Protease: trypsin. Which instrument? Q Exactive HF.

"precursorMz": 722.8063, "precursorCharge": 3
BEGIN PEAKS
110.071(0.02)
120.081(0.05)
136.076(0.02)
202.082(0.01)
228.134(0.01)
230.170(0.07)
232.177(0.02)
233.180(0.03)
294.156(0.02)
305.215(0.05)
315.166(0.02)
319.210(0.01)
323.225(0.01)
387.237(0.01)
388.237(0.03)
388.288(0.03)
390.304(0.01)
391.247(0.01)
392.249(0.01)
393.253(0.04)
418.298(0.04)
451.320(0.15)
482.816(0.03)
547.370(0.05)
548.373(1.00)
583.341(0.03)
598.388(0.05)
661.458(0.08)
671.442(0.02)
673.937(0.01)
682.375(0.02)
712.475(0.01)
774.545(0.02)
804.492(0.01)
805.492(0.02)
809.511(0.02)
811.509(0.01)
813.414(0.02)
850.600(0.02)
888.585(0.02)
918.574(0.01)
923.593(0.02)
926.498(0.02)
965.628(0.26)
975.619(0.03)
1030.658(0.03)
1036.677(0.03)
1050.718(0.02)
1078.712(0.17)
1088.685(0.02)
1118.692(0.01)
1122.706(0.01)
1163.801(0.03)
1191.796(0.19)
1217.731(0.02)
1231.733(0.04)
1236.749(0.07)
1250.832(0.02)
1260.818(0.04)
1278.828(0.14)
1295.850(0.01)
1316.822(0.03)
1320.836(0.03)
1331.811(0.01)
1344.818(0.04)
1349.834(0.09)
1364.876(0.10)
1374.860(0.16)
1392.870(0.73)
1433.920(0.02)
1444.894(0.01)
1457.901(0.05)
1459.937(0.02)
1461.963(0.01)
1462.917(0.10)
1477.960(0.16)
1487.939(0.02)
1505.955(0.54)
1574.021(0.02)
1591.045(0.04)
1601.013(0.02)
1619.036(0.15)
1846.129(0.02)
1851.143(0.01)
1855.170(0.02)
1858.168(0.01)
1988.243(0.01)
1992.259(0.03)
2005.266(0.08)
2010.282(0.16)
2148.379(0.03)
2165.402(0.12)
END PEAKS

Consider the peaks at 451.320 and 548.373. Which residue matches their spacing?
They sit 97.053 apart, and that matches proline (P) (residue mass 97.053).

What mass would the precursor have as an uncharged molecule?
The expression (m/z − 1.00728) × 3 evaluates to 2165.397 Da.

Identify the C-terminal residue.
Lysine [K].

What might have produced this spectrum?
[TMTpro]-LK[TMTpro]DILSNLIPK[TMTpro]
Confidence: high

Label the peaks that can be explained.
SN internal (202.08); NL internal (228.13); cleaved tag (305.22); LSN internal (315.17); a1 (390.30); b1 (418.30); y1 (451.32); y2 (548.37); y3 (661.46); y4 (774.55); b2 (850.60); y5 (888.59); b3 (965.63); y6 (975.62); a4 (1050.72); b4 (1078.71); a5 (1163.80); b5 (1191.80); a6 (1250.83); b6-H2O (1260.82); b6 (1278.83); y9 (1316.82); a7 (1364.88); b7-H2O (1374.86); b7 (1392.87); a8 (1477.96); b8-H2O (1487.94); b8 (1505.96); a9 (1591.05); b9 (1619.04)

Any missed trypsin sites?
Missed sites: 1, after K2.

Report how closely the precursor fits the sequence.
From the calculated m/z, 722.8062, an error of +0.1 ppm follows.

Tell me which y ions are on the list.
y1, y2, y3, y4, y5, y6 and y9.

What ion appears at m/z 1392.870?
m/z 1392.870 corresponds to b7, i.e. the first 7 residues (LKDILSN), charge 1+.